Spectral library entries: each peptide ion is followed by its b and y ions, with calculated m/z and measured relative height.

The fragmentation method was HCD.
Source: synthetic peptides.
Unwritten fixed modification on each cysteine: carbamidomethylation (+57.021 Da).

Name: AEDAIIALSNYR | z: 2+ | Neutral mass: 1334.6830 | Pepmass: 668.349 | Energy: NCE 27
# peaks
• 836.4625 → 100 y7
• 723.3784 → 75 y6
• 387.1510 → 60 b4
• 539.2573 → 36 y4
• 316.1139 → 35 b3
• 500.2351 → 35 b5
• 652.3413 → 35 y5
• 949.5466 → 22 y8
• 201.0870 → 16 b2
• 1135.6106 → 11 y10
• 452.2252 → 10 y3
• 613.3192 → 9 b6
• 684.3563 → 9 b7
• 1020.5837 → 6 y9
• 338.1823 → 4 y2
• 175.1190 → 3 y1
• 568.3090 → 3 y10++
• 797.4404 → 2 b8

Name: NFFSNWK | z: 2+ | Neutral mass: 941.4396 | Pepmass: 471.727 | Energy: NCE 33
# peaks
• 534.2671 → 100 y4
• 681.3355 → 95 y5
• 333.1921 → 48 y2
• 147.1128 → 27 y1
• 447.2350 → 25 y3
• 262.1186 → 14 b2
• 828.4039 → 8 y6
• 409.1870 → 7 b3
• 341.1714 → 2 y5++
• 496.2191 → 1 b4

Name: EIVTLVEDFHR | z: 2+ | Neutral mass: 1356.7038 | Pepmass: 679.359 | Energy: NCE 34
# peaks
• 802.3842 → 100 y6
• 1016.5160 → 95 y8
• 243.1339 → 75 b2
• 703.3158 → 65 y5
• 915.4683 → 57 y7
• 459.2463 → 56 y3
• 1115.5844 → 46 y9
• 175.1190 → 30 y1
• 574.2732 → 28 y4
• 342.2024 → 13 b3
• 443.2500 → 11 b4
• 312.1779 → 9 y2
• 508.7616 → 6 y8++
• 401.6957 → 5 y6++
• 458.2378 → 5 y7++
• 558.2958 → 4 y9++
• 556.3341 → 1 b5

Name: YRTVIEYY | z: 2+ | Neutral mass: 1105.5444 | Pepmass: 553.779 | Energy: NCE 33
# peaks
• 762.4145 → 100 b6
• 182.0812 → 43 y1
• 925.4778 → 24 b7
• 633.3719 → 21 b5
• 345.1445 → 18 y2
• 520.2878 → 13 b4
• 320.1717 → 3 b2
• 421.2194 → 2 b3

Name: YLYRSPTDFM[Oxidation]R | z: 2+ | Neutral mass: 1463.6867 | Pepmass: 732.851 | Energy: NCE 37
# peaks
• 996.4785 → 100 b8
• 175.1190 → 41 y1
• 277.1547 → 25 b2
• 596.3191 → 18 b4
• 469.2228 → 12 y3
• 1143.5470 → 11 b9
• 683.3511 → 9 b5
• 869.3822 → 4 y7
• 881.4516 → 4 b7
• 440.2180 → 3 b3
• 782.3502 → 3 y6
• 498.7429 → 2 b8++
• 594.7770 → 2 y9++
• 1301.6307 → 2 y10

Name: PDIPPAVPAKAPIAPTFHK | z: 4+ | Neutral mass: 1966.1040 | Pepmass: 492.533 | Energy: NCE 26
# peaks
• 591.3137 → 100 b6
• 639.3719 → 98 y12++
• 629.3406 → 40 y5
• 426.5837 → 32 y12+++
• 315.1739 → 28 y5++
• 910.5145 → 27 y8
• 690.3821 → 22 b7
• 423.2238 → 17 b4
• 700.3777 → 11 y6
• 547.9874 → 10 y16+++
• 213.0870 → 9 b2
• 981.5516 → 9 y9
• 529.3057 → 8 b11++
• 326.1711 → 7 b3
• 350.6925 → 7 y6++
• 555.3269 → 7 y10++
• 532.2878 → 6 y4
• 284.1717 → 4 y2
• 455.7609 → 4 y8++
• 590.8455 → 4 y11++
• 634.3741 → 4 b13++
• 688.9061 → 4 y13++
• 577.8320 → 3 b12++
• 147.1128 → 2 y1
• 431.2401 → 2 y3
• 491.2794 → 2 y9++
• 772.9510 → 2 y15++
• 813.4617 → 2 y7
• 1109.6466 → 1 y10